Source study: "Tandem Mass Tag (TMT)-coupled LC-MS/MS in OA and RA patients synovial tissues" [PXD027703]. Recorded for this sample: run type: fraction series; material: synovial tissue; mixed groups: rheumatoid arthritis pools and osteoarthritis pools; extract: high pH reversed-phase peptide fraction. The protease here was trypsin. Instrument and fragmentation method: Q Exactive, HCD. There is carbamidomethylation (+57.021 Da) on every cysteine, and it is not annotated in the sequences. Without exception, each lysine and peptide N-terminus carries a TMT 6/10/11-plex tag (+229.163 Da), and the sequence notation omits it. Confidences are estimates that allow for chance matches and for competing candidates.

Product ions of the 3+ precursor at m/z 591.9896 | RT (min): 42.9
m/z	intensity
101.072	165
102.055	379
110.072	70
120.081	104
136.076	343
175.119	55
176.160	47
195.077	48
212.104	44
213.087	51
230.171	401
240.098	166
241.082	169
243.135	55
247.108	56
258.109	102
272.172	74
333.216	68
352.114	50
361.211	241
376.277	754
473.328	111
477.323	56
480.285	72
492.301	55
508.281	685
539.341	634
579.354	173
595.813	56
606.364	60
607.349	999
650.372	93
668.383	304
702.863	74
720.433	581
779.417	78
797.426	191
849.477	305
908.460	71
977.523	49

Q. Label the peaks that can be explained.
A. 376.277 [y1]; 539.341 [y2]; 668.383 [y3]; 797.426 [y4]; 361.211 [b1]; 508.281 [b2]; 607.349 [b3]; 720.433 [b4]; 849.477 [b5]; 650.372 [y3-H2O]; 779.417 [y4-H2O]; 908.460 [y5-NH3]; 333.216 [a1]; 480.285 [a2]; 579.354 [a3]; 240.098 [internal-EQ-H2O]; 243.135 [internal-LE]; 258.109 [internal-EQ]; 101.072 [imm. Q]; 102.055 [imm. E]; 120.081 [imm. F]; 136.076 [imm. Y]; 230.171 [cleaved tag]

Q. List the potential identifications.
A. MFVLEQEEYK
Probability correct: 0.99